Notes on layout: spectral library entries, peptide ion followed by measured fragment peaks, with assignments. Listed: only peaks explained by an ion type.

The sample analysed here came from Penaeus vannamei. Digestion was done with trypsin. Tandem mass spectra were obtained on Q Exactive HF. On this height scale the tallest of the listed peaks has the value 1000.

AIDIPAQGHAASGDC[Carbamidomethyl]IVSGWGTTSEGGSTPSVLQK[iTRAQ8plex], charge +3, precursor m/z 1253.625
157.134	246 = a2;
159.091	235 = immonium W;
169.097	48 = internal PA;
185.092	86 = internal PS;
185.129	251 = b2;
201.124	164 = internal ID-CO;
229.119	73 = internal ID;
244.109	60 = internal GW;
266.150	59 = internal PSV-H2O;
284.160	77 = internal PSV;
297.156	111 = internal PAQ;
300.156	1000 = b3;
385.246	183 = a4;
388.161	50 = internal SGWG;
413.240	96 = b4;
451.313	606 = y1;
488.307	147 = y6^2;
491.237	87 = internal PAQGH;
562.269	85 = internal PAQGHA;
562.349	170 = y2-NH3;
579.373	281 = y2;
692.457	511 = y3;
732.831	47 = b15^2;
791.527	105 = y4;
878.560	65 = y5;
903.480	64 = b9;
974.492	83 = b10;
975.613	884 = y6;
1045.550	92 = b11;
1076.663	160 = y7;
1163.694	74 = y8;
1220.720	104 = y9;
1277.734	232 = y10;
1304.631	47 = b14;
1406.768	71 = y11;
1464.665	47 = b15;
1493.804	98 = y12;
1577.742	63 = b16;
1594.844	51 = y13;
1676.816	69 = b17
Probability correct: 99%

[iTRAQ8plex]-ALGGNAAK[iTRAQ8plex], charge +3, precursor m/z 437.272
376.247	729 = b1;
451.316	1000 = y1;
489.332	300 = b2;
522.354	392 = y2;
546.356	181 = b3;
603.373	200 = b4;
717.416	406 = b5
Probability correct: 99%

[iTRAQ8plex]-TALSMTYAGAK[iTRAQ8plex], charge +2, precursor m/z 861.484
136.075	432 = immonium Y;
406.254	627 = b1;
449.299	150 = a2;
451.311	1000 = y1;
459.282	149 = b2-H2O;
477.289	634 = b2;
522.347	265 = y2;
562.379	125 = a3;
579.372	498 = y3;
590.377	580 = b3;
650.407	393 = y4;
659.393	304 = b4-H2O;
677.407	324 = b4;
808.447	237 = b5;
813.462	195 = y5;
852.462	174 = parent-H2O^2;
852.983	130 = parent-NH3^2;
891.482	189 = b6-H2O;
909.503	136 = b6;
914.516	185 = y6;
1045.557	137 = y7;
1072.557	118 = b7;
1132.582	226 = y8;
1143.580	130 = b8;
1271.648	135 = b10;
1316.704	148 = y10
Probability correct: 99%